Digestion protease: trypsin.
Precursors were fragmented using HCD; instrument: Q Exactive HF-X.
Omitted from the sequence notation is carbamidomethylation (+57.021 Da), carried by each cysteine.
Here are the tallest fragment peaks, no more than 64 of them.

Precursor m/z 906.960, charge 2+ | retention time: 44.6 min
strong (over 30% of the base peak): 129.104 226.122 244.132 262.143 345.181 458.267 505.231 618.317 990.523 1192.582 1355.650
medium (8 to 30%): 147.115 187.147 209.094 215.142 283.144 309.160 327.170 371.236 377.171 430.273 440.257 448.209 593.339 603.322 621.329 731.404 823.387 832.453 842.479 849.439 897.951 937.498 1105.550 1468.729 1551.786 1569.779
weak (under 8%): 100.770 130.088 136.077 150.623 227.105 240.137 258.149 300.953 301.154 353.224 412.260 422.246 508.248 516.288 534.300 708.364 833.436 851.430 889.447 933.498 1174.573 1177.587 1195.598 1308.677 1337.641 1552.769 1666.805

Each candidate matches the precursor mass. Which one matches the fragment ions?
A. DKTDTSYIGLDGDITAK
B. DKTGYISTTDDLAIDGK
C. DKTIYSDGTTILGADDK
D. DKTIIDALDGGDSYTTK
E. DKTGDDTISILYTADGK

DKTIYSDGTTILGADDK, choice C.

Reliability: 0.99
Fragment annotation: 147.12 = y1, 262.14 = y2, 377.17 = y3, 448.21 = y4, 505.23 = y5, 618.32 = y6, 731.40 = y7, 832.45 = y8, 933.50 = y9, 990.52 = y10, 1105.55 = y11, 1192.58 = y12, 1355.65 = y13, 1468.73 = y14, 1569.78 = y15, 849.44 = y16^2+, 244.13 = b2, 345.18 = b3, 458.27 = b4, 621.33 = b5, 708.36 = b6, 823.39 = b7, 1195.60 = b11, 1308.68 = b12, 1551.79 = b15, 1666.81 = b16, 129.10 = y1-H2O, 130.09 = y1-NH3, 1174.57 = y12-H2O, 1337.64 = y13-H2O, 1552.77 = y15-NH3, 226.12 = b2-H2O, 227.11 = b2-NH3, 327.17 = b3-H2O, 440.26 = b4-H2O, 603.32 = b5-H2O, 1177.59 = b11-H2O, 430.27 = a4, 593.34 = a5, 897.95 = p-H2O^2+, 187.15 = TI-CO internal, 215.14 = TI internal, 136.08 = imm. Y